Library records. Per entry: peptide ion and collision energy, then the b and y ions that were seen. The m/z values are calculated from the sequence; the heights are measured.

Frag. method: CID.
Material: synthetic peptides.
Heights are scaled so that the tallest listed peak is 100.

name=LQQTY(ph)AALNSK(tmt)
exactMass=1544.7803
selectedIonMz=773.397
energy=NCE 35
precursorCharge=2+
#MZ, height, Ion
242.150, 5, b2+
370.208, 10, b3+
376.276, 50, y1+
381.240, 2, y5++
416.758, 5, y6++
463.308, 61, y2+
471.256, 7, b4+
538.273, 3, y7++
577.351, 100, y3+
588.797, 10, y8++
652.826, 45, y9++
690.435, 64, y4+
714.286, 31, b5+
716.855, 22, y10++
761.472, 49, y5+
785.323, 10, b6+
832.509, 67, y6+
856.360, 25, b7+
969.444, 29, b8+
1075.539, 24, y7+
1083.487, 28, b9+
1170.519, 17, b10+
1176.586, 23, y8+
1304.645, 1, y9+

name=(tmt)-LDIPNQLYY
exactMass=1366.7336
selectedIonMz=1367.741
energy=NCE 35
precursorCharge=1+
#MZ, height, Ion
458.281, 24, b2+
571.365, 99, b3+
668.418, 2, b4+
782.461, 10, b5+
797.383, 14, y6+
910.520, 41, b6+
1023.604, 65, b7+
1025.494, 2, y8+
1186.667, 100, b8+

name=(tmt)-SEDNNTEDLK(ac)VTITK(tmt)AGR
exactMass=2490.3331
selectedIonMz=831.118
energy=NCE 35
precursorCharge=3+
#MZ, height, Ion
303.178, 2, y3+
317.202, 3, b1+
330.721, 4, y4++
381.245, 2, y5++
437.787, 4, y6++
446.245, 10, b2+
488.311, 11, y7++
537.845, 5, y8++
561.272, 45, b3+
622.898, 15, y9++
660.435, 10, y4+
675.315, 11, b4+
679.440, 100, y10++
709.336, 6, b10++
736.954, 24, y11++
758.870, 5, b11++
761.483, 18, y5+
789.358, 16, b5+
801.475, 16, y12++
809.394, 60, b12++
851.999, 5, y13++
865.936, 1, b13++
874.567, 9, y6+
890.405, 6, b6+
909.020, 9, y14++
916.460, 2, b14++
966.042, 57, y15++
975.615, 48, y7+
1019.448, 13, b7+
1023.555, 15, y16++
1074.683, 31, y8+
1088.076, 5, y17++
1095.089, 5, b15++
1130.607, 12, b16++
1134.475, 48, b8+
1159.118, 22, b17++
1244.789, 9, y9+
1247.559, 14, b9+
1357.873, 6, y10+
1417.664, 4, b10+
1472.900, 2, y11+
1516.733, 3, b11+
1601.942, 1, y12+

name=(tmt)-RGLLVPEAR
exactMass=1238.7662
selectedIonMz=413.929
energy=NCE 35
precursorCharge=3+
#MZ, height, Ion
175.119, 5, y1+
222.150, 1, b2++
236.629, 5, y4++
246.156, 63, y2+
278.692, 2, b3++
335.234, 9, b4++
375.199, 2, y3+
384.768, 15, b5++
399.248, 1, y7++
433.295, 6, b6++
472.251, 19, y4+
497.816, 100, b7++
533.335, 9, b8++
571.320, 3, y5+
669.461, 4, b4+
768.529, 8, b5+

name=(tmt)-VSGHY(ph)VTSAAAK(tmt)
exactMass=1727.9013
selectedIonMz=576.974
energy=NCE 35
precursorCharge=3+
#MZ, height, Ion
305.679, 2, b4++
376.276, 56, y1+
389.237, 1, y6++
416.271, 3, b2+
427.194, 26, b5++
438.771, 2, y7++
447.313, 77, y2+
473.292, 5, b3+
476.728, 58, b6++
518.350, 100, y3+
527.252, 48, b7++
560.286, 11, y8++
570.768, 10, b8++
589.387, 28, y4+
606.287, 47, b9++
610.351, 5, b4+
628.816, 2, y9++
641.805, 72, b10++
657.326, 5, y10++
676.419, 29, y5+
677.324, 64, b11++
700.842, 1, y11++
777.467, 27, y6+
853.381, 1, b5+
876.535, 4, y7+
952.449, 3, b6+

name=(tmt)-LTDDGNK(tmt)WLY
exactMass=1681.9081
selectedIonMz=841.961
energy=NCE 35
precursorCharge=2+
#MZ, height, Ion
343.254, 14, b1+
444.302, 10, b2+
559.329, 82, b3+
601.843, 34, b7++
674.356, 96, b4+
694.882, 60, b8++
731.377, 3, b5+
751.424, 75, b9++
845.420, 2, b6+
952.545, 3, y5+
1009.567, 100, y6+
1124.594, 75, y7+
1202.678, 2, b7+
1239.621, 12, y8+
1340.668, 20, y9+

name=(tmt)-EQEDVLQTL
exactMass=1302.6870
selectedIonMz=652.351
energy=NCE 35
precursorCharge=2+
#MZ, height, Ion
233.150, 28, y2+
361.208, 16, y3+
474.292, 20, y4+
573.361, 16, y5+
616.314, 4, b3+
731.341, 12, b4+
830.409, 100, b5+
943.493, 84, b6+
1071.552, 88, b7+

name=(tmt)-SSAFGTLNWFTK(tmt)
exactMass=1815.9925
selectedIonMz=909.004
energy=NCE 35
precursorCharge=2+
#MZ, height, Ion
317.202, 15, b1+
376.276, 57, y1+
404.234, 33, b2+
475.271, 60, b3+
477.323, 63, y2+
622.340, 63, b4+
624.392, 87, y3+
679.361, 33, b5+
750.906, 2, y11++
780.409, 63, b6+
810.471, 66, y4+
893.493, 45, b7+
924.514, 73, y5+
1007.536, 70, b8+
1037.598, 51, y6+
1138.646, 27, y7+
1193.615, 50, b9+
1195.667, 100, y8+
1340.684, 37, b10+
1342.736, 63, y9+
1413.773, 24, y10+
1441.731, 28, b11+
1500.805, 29, y11+

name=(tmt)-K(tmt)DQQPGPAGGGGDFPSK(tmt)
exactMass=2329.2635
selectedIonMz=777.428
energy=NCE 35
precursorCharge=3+
#MZ, height, Ion
280.684, 2, y3++
294.218, 1, b1++
351.731, 38, b2++
376.276, 6, y1+
415.760, 8, b3++
463.308, 4, y2+
479.790, 37, b4++
528.316, 9, b5++
556.827, 25, b6++
560.361, 48, y3+
561.293, 14, y10++
587.428, 4, b1+
605.353, 8, b7++
609.819, 15, y11++
638.330, 2, y12++
640.872, 40, b8++
669.383, 20, b9++
686.857, 90, y13++
697.893, 16, b10++
702.455, 13, b2+
707.429, 61, y4+
726.404, 7, b11++
750.886, 1, y14++
754.915, 9, b12++
812.428, 100, b13++
822.456, 4, y5+
830.514, 6, b3+
872.429, 6, y16++
879.477, 6, y6+
885.962, 40, b14++
936.499, 8, y7+
958.572, 51, b4+
978.005, 2, b16++
993.520, 11, y8+
1050.542, 20, y9+
1112.646, 8, b6+
1121.579, 3, y10+
1218.632, 5, y11+
1275.653, 3, y12+
1280.736, 2, b8+
1372.706, 10, y13+
1628.823, 3, y15+

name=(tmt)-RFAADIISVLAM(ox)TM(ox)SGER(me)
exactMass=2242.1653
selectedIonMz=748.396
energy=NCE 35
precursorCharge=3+
#MZ, height, Ion
302.692, 3, b3++
318.177, 1, y2+
375.199, 7, y3+
386.271, 1, b1+
395.724, 56, b5++
429.178, 4, y7++
452.266, 11, b6++
462.231, 18, y4+
464.697, 5, y8++
508.808, 21, b7++
521.239, 8, y9++
552.324, 42, b8++
570.773, 3, y10++
601.858, 63, b9++
604.377, 3, b3+
609.266, 17, y5+
614.289, 3, y11++
658.400, 100, b10++
670.831, 3, y12++
675.414, 4, b4+
693.919, 70, b11++
710.314, 35, y6+
727.373, 100, y13++
767.437, 42, b12++
784.887, 2, y14++
790.441, 7, b5+
817.961, 34, b13++
820.405, 2, y15++
855.924, 3, y16++
857.349, 39, y7+
891.478, 25, b14++
903.525, 11, b6+
928.386, 67, y8+
929.458, 25, y17++
934.994, 17, b15++
963.505, 9, b16++
1016.609, 11, b7+
1028.026, 22, b17++
1041.470, 30, y9+
1103.641, 6, b8+
1140.539, 5, y10+
1202.709, 12, b9+
1227.571, 7, y11+
1315.794, 7, b10+
1340.655, 2, y12+
1386.831, 2, b11+
1453.739, 5, y13+

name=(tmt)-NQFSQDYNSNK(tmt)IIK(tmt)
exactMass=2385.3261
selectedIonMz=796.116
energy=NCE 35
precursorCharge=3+
#MZ, height, Ion
344.213, 6, b1+
376.276, 15, y1+
472.272, 8, b2+
480.355, 6, y4++
489.360, 13, y2+
537.376, 3, y5++
580.892, 10, y6++
602.444, 10, y3+
619.340, 8, b3+
637.913, 5, y7++
706.372, 4, b4+
719.445, 100, y8++
776.959, 8, y9++
834.431, 4, b5+
840.988, 3, y10++
884.504, 18, y11++
892.952, 20, b11++
949.458, 64, b6+
958.038, 12, y12++
959.702, 10, y4+
1006.036, 22, b13++
1022.067, 10, y13++
1073.745, 1, y5+
1112.521, 3, b7+
1160.777, 2, y6+
1226.564, 4, b8+
1274.820, 1, y7+
1313.596, 1, b9+
1427.639, 2, b10+
1437.883, 3, y8+

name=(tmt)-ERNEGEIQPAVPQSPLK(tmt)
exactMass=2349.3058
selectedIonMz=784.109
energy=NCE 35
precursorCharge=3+
#MZ, height, Ion
376.276, 7, y1+
379.703, 2, b4++
449.782, 24, y6++
472.735, 3, b6++
489.360, 2, y2+
499.316, 4, y7++
515.314, 1, b2+
529.277, 3, b7++
583.361, 4, y9++
586.413, 24, y3+
593.307, 25, b8++
641.833, 9, b9++
673.445, 20, y4+
677.352, 41, b10++
726.886, 82, b11++
758.399, 2, b4+
801.503, 2, y5+
839.442, 8, b13++
882.958, 12, b14++
898.556, 100, y6+
944.464, 2, b6+
988.026, 2, b16++
996.557, 1, y16++
997.624, 5, y7+
1057.548, 4, b7+
1068.661, 1, y8+
1165.714, 7, y9+
1185.606, 15, b8+
1353.696, 2, b10+
1452.764, 16, b11+

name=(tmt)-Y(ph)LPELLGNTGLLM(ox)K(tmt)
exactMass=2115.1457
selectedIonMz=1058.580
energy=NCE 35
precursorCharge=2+
#MZ, height, Ion
376.276, 42, y1+
473.200, 47, b1+
523.311, 8, y2+
586.284, 67, b2+
596.352, 6, y9++
636.395, 17, y3+
683.337, 11, b3+
717.415, 8, y11++
749.479, 11, y4+
765.942, 6, y12++
806.501, 25, y5+
812.379, 61, b4+
822.484, 3, y13++
907.548, 25, y6+
925.463, 58, b5+
1021.591, 47, y7+
1038.547, 100, b6+
1078.613, 58, y8+
1095.569, 19, b7+
1191.697, 44, y9+
1209.612, 17, b8+
1304.781, 36, y10+
1310.660, 8, b9+
1367.681, 6, b10+
1433.823, 3, y11+
1480.765, 28, b11+
1530.876, 67, y12+
1593.849, 19, b12+
1643.960, 11, y13+
1740.885, 11, b13+

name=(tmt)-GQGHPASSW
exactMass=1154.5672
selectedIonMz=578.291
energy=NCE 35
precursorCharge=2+
#MZ, height, Ion
205.097, 3, y1+
292.129, 3, y2+
305.169, 17, b4++
353.695, 7, b5++
379.161, 3, y3+
389.214, 38, b6++
415.250, 4, b2+
432.730, 27, b7++
472.272, 7, b3+
476.246, 14, b8++
547.251, 73, y5+
609.331, 100, b4+
684.310, 1, y6+
777.421, 8, b6+
864.453, 1, b7+